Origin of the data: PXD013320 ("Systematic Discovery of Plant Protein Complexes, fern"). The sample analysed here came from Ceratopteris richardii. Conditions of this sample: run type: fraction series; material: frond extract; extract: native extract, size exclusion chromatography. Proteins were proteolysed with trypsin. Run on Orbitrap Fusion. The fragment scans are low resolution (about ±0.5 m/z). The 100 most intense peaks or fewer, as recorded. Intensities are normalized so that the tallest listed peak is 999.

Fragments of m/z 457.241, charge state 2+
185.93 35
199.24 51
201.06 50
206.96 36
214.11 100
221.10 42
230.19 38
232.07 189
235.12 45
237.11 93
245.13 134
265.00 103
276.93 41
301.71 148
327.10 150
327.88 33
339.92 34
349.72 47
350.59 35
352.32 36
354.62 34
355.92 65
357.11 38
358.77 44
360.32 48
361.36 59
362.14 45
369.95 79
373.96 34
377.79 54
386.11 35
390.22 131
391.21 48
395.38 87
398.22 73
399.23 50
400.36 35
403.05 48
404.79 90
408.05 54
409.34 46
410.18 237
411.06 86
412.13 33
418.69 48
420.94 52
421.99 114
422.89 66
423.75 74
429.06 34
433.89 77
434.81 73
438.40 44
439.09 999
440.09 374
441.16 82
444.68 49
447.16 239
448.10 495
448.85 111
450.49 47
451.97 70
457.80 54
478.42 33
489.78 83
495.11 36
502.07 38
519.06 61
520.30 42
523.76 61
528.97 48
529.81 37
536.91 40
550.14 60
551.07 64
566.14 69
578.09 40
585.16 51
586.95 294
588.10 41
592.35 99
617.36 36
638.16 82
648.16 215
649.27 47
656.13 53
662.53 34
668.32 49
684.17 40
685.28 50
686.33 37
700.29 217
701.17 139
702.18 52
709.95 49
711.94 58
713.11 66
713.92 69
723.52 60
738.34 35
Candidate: VNIEPEGR
Match probability: 85%
Next best: none of these 15%
Modified residues: none; Theoretical neutral mass: 912.4665 Da; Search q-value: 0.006; From protein: CS domain-containing protein (KP509_15G075800, A0A8T2T4W0); Residues the ladder does not order: V1-N2, E4-E6, G7-R8
Peak identities:
b2	214.11
y2	232.07
b3	327.10
b4-NH3	439.09
b4-NH3 isotope	440.09
precursor-H2O 2+	448.10
y6	700.29